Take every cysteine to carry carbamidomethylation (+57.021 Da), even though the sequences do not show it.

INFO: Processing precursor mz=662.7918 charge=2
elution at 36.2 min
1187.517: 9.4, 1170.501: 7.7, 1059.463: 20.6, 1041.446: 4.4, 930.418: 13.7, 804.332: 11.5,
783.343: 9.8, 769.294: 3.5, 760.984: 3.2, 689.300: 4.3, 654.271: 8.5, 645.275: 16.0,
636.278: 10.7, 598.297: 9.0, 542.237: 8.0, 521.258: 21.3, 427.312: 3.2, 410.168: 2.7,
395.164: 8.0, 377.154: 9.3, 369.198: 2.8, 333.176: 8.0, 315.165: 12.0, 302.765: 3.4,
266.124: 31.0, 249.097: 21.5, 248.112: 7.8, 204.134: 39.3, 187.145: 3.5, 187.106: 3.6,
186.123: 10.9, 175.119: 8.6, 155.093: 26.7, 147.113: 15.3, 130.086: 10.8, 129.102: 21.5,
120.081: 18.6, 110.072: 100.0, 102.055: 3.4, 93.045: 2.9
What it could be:
* HQEFFDSTEGK - 0.99
Modified residues: none; Chemical formula: C58H81N15O21; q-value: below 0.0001
Fragment ions:
mz,ion
102.055,E immonium
110.072,H immonium
120.081,F immonium
129.102,y1-H2O
130.086,y1-NH3
147.113,y1
186.123,y2-H2O
187.106,y2-NH3
204.134,y2
248.112,b2-H2O
249.097,b2-NH3
266.124,b2
315.165,y3-H2O
333.176,y3
377.154,b3-H2O
395.164,b3
410.168,int FFD
521.258,y5
542.237,b4
636.278,y6
654.271,prec-NH3++
689.300,b5
783.343,y7
804.332,b6
930.418,y8
1041.446,y9-H2O
1059.463,y9
1170.501,y10-NH3
1187.517,y10

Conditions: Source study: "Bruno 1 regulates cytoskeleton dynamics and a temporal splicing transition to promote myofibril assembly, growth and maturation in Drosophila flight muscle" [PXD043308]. In terms of species, the sample is from Drosophila melanogaster. Sample details: material: flight muscle. Enzyme: trypsin. The measurements used Q Exactive HF as the mass spectrometer and HCD for fragmentation.